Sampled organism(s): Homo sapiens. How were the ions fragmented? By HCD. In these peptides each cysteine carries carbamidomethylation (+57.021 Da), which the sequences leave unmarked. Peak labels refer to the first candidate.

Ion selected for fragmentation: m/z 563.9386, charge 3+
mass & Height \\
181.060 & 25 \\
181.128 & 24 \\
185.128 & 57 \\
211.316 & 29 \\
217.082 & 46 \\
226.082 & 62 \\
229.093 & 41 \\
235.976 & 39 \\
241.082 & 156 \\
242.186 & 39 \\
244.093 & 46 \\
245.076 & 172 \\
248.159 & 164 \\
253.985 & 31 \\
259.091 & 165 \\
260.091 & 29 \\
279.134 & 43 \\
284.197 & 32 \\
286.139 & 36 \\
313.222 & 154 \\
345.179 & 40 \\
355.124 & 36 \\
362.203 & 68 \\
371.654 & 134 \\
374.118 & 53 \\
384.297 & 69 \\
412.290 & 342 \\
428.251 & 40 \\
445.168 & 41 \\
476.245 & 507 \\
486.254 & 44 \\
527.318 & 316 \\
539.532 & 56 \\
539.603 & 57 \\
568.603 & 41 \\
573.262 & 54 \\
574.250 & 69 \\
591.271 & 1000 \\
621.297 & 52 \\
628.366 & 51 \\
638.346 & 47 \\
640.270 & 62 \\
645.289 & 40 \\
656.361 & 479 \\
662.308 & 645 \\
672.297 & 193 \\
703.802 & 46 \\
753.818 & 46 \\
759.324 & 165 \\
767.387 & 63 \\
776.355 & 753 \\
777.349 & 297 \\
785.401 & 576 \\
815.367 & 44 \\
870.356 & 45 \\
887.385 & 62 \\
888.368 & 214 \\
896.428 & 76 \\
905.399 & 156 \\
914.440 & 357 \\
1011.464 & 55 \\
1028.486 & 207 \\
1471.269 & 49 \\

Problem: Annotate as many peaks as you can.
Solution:
* 248.159 = y2
* 362.203 = y3
* 476.245 = y4
* 591.271 = y5
* 662.308 = y6
* 776.355 = y7
* 905.399 = y8
* 242.186 = b2
* 313.222 = b3
* 412.290 = b4
* 527.318 = b5
* 656.361 = b6
* 785.401 = b7
* 914.440 = b8
* 1028.486 = b9
* 345.179 = y3-NH3
* 573.262 = y5-H2O
* 574.250 = y5-NH3
* 759.324 = y7-NH3
* 887.385 = y8-H2O
* 888.368 = y8-NH3
* 638.346 = b6-H2O
* 767.387 = b7-H2O
* 896.428 = b8-H2O
* 1011.464 = b9-NH3
* 384.297 = a4
* 628.366 = a6
* 185.128 = int. LA
* 217.082 = int. DE-CO
* 226.082 = int. EN-H2O
* 229.093 = int. NN
* 241.082 = int. EE-H2O
* 244.093 = int. EN
* 245.076 = int. DE
* 259.091 = int. EE
* 284.197 = int. LAV
* 286.139 = int. AVD
* 374.118 = int. DEE
* 445.168 = int. DNNT

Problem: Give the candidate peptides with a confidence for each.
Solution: KLAVDEEENADNNTK (99%)

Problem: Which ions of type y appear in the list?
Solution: y2, y3, y4, y5, y6, y7 and y8.

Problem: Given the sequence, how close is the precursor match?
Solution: Calculation gives m/z 563.9357, hence an error of +5.1 ppm.